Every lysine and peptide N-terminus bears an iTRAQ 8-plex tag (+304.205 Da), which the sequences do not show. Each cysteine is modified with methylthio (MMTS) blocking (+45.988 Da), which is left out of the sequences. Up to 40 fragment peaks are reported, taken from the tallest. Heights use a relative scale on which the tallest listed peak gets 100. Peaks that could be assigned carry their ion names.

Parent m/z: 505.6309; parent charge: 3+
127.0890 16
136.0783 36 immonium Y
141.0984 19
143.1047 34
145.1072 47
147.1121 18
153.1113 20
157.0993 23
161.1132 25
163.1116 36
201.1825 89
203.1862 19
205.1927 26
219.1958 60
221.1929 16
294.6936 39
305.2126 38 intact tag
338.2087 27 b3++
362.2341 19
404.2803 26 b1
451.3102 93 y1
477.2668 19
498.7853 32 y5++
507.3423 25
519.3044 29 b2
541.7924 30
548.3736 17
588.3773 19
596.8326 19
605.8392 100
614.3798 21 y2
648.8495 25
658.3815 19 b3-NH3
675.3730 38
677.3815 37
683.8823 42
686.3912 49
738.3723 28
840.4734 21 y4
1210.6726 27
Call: VDRPEYK (98%)
PTMs: only the fixed ones; Elemental formula: C54[13C]14H111N17[15N]2O19; Calculated monoisotopic mass: 1513.8714 Da; Error: -0.3 ppm; Explained intensity: 26%; Cleavages seen: 5 of 6; Observed mass: 1513.871 Da

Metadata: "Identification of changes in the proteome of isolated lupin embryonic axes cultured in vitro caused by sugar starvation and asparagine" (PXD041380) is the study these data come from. Species in the dataset: Lupinus albus and Lupinus mutabilis. The sample: material: embryonic axes; time: 96 h in vitro culture; medium: Heller medium. The proteins underwent trypsin digestion. For these measurements the instrument was Q Exactive.